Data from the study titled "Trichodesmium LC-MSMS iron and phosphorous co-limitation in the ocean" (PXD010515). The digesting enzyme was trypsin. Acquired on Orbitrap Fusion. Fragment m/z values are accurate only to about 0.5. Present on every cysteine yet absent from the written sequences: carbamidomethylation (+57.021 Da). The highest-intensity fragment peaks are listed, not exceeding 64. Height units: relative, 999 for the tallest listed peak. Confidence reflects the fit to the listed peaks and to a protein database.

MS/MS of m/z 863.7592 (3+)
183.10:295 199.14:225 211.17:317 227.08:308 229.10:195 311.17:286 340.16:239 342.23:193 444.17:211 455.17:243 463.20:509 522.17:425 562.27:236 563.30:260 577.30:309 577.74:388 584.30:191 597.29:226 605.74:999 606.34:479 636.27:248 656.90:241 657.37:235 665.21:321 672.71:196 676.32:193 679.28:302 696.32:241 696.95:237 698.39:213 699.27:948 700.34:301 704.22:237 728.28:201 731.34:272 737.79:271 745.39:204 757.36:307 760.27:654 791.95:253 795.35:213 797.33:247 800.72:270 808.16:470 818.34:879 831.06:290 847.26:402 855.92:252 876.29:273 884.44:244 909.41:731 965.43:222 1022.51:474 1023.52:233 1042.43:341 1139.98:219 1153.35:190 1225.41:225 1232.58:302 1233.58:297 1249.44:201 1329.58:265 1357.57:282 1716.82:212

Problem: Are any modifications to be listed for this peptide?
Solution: Modifications to report: none.

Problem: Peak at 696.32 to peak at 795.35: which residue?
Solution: Peak-to-peak difference 99.03; matches valine (V), residue mass 99.07.

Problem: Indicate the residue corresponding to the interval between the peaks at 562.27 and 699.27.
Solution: The spacing of 137.00 matches histidine (H), whose residue mass is 137.06.

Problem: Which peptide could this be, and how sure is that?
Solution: FREEHPELDGFPILNVSSPDYK - confident

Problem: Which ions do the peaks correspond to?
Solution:
* 522.17 = y4
* 696.32 = y6
* 795.35 = y7
* 909.41 = y8
* 455.17 = y8 2+
* 1022.51 = y9
* 1232.58 = y11
* 562.27 = b4
* 699.27 = b5
* 463.20 = b7 2+
* 1153.35 = b9
* 577.74 = b9 2+
* 605.74 = b10 2+
* 1357.57 = b11
* 679.28 = b11 2+
* 728.28 = b12 2+
* 700.34 = b5 iso1
* 1023.52 = y9 iso1

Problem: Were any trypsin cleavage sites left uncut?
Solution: Missed after R2; count 1.

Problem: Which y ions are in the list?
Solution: y4, y6, y7, y8, y9 and y11.